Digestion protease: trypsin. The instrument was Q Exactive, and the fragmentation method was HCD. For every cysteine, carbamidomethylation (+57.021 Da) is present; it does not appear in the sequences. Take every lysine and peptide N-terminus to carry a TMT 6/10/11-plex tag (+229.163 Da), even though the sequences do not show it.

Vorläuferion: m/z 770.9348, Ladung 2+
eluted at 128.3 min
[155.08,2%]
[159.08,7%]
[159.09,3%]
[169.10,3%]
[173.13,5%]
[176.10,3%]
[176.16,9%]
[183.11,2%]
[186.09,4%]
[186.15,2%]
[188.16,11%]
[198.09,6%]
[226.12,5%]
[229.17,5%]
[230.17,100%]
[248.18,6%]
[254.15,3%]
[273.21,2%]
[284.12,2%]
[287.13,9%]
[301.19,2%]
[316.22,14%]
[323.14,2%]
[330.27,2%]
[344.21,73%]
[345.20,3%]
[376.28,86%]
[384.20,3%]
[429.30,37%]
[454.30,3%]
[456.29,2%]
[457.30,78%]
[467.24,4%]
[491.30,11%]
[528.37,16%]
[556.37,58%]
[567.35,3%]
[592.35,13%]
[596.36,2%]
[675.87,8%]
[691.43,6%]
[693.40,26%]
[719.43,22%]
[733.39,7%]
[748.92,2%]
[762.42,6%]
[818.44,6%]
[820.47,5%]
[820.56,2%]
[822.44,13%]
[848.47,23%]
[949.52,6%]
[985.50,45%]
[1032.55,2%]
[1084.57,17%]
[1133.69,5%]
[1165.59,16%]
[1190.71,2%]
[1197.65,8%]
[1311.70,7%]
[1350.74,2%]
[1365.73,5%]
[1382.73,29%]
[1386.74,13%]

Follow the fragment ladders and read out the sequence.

From precursor m/z 770.9348 and charge 2+, the neutral mass comes to 1539.855 Da.

y-ion ladder, read starting at the C-terminus, from H2O plus a proton (19.018):
y1 376.28: +357.26 = K(+229.16)
y2 491.30: +115.02 = D
y3 592.35: +101.05 = T
y4 693.40: +101.05 = T
y5 822.44: +129.04 = E
y6 985.50: +163.06 = Y
y7 1084.57: +99.07 = V
y8 1197.65: +113.08 = L/I
From the final y ion to the full peptide (MH+): 343.21 = N with the terminal +229.16

Reading from the N-terminal end, the b series starts at a proton (1.007):
b1 344.21: +343.20 = N with the terminal +229.16
b2 457.30: +113.09 = L/I
b3 556.37: +99.07 = V
b4 719.43: +163.06 = Y
b5 848.47: +129.04 = E
b6 949.52: +101.05 = T
b8 1165.59: +216.07 = possibly D + T, or E + S
How far from the last b ion to MH+ minus water? 357.26 = K(+229.16)

NLVYETTDK matches; calculated mass 1539.855 Da. These steps cannot tell L from I.

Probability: 0.99
Fragment assignments: tag ion = 230.17 | y1 = 376.28 | b2 = 457.30 | b1 = 344.21 | b3 = 556.37 | y6 = 985.50 | a2 = 429.30 | y4 = 693.40 | b5 = 848.47 | b4 = 719.43 | y7 = 1084.57 | b8 = 1165.59 | a3 = 528.37 | a1 = 316.22 | y3 = 592.35 | y5 = 822.44 | y2 = 491.30 | y8 = 1197.65 | b6 = 949.52 | precursor-NH3++ = 762.42 | a4 = 691.43 | a5 = 820.47 | b7-H2O = 1032.55